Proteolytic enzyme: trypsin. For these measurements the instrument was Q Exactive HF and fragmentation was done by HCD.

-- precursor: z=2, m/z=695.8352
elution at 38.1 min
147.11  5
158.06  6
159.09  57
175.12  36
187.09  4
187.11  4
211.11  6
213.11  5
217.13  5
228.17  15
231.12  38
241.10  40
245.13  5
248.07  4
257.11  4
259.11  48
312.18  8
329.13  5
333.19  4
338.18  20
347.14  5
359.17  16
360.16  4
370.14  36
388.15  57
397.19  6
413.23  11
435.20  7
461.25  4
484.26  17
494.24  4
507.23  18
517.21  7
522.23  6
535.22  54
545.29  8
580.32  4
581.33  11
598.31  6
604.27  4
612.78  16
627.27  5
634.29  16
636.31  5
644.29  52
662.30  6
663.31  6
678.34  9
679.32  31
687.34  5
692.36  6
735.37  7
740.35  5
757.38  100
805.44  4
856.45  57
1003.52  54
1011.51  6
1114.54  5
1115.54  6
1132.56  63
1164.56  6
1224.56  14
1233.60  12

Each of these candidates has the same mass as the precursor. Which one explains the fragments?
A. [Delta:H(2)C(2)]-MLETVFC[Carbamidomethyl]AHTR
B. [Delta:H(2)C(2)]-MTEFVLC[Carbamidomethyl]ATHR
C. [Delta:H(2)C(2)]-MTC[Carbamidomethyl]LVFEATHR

B, i.e. [Delta:H(2)C(2)]-MTEFVLC[Carbamidomethyl]ATHR. b and y ions that find a matching peak: 6 for A, 15 for B and 8 for C.

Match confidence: 0.85
Peak annotations: 175.12: y1, 312.18: y2, 413.23: y3, 484.26: y4, 644.29: y5, 757.38: y6, 856.45: y7, 1003.52: y8, 1132.56: y9, 1233.60: y10, 158.06: b1, 259.11: b2, 388.15: b3, 535.22: b4, 634.29: b5, 627.27: y5-17, 740.35: y6-17, 1114.54: y9-18, 1115.54: y9-17, 241.10: b2-18, 370.14: b3-18, 517.21: b4-18, 231.12: a2, 360.16: a3, 507.23: a4